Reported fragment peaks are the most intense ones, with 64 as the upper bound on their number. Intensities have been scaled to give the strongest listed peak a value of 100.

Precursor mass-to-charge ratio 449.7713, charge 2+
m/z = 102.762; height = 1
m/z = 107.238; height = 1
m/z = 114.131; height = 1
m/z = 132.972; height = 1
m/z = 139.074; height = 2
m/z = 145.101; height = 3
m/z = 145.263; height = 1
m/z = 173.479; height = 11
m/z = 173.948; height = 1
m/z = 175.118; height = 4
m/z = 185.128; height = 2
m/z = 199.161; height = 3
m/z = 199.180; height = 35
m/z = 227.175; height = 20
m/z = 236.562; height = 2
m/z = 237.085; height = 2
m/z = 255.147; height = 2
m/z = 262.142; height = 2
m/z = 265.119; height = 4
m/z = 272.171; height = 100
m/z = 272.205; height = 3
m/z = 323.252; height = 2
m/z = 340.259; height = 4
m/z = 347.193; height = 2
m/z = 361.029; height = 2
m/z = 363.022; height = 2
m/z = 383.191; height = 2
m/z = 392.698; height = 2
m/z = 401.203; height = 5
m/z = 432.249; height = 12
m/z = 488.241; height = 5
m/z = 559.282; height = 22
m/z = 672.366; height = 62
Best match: LIIATDPR (confidence 99%)
Molecular formula: C40H71N11O12 | Monoisotopic mass: 897.5284 Da | Intensity explained: 80% | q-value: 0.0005 | Order taken from the database: T5-D6
Identified fragments:
m/z = 102.762; height = 1; label = ?
m/z = 107.238; height = 1; label = ?
m/z = 114.131; height = 1; label = ?
m/z = 132.972; height = 1; label = ?
m/z = 139.074; height = 2; label = ?
m/z = 145.101; height = 3; label = ?
m/z = 145.263; height = 1; label = ?
m/z = 173.479; height = 11; label = ?
m/z = 173.948; height = 1; label = ?
m/z = 175.118; height = 4; label = y1
m/z = 185.128; height = 2; label = int(IA)
m/z = 199.161; height = 3; label = ?
m/z = 199.180; height = 35; label = a2
m/z = 227.175; height = 20; label = b2
m/z = 236.562; height = 2; label = ?
m/z = 237.085; height = 2; label = ?
m/z = 255.147; height = 2; label = y2-NH3
m/z = 262.142; height = 2; label = ?
m/z = 265.119; height = 4; label = ?
m/z = 272.171; height = 100; label = y2
m/z = 272.205; height = 3; label = ?
m/z = 323.252; height = 2; label = ?
m/z = 340.259; height = 4; label = b3
m/z = 347.193; height = 2; label = ?
m/z = 361.029; height = 2; label = ?
m/z = 363.022; height = 2; label = ?
m/z = 383.191; height = 2; label = ?
m/z = 392.698; height = 2; label = ?
m/z = 401.203; height = 5; label = int(IATD)
m/z = 432.249; height = 12; label = ?
m/z = 488.241; height = 5; label = y4
m/z = 559.282; height = 22; label = y5
m/z = 672.366; height = 62; label = y6

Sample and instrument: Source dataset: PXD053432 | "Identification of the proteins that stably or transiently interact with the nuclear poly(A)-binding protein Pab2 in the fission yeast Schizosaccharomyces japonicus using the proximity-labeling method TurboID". The biological source of the sample is Schizosaccharomyces japonicus. Protein cleavage by trypsin. Spectra from Orbitrap Fusion, fragmentation method HCD.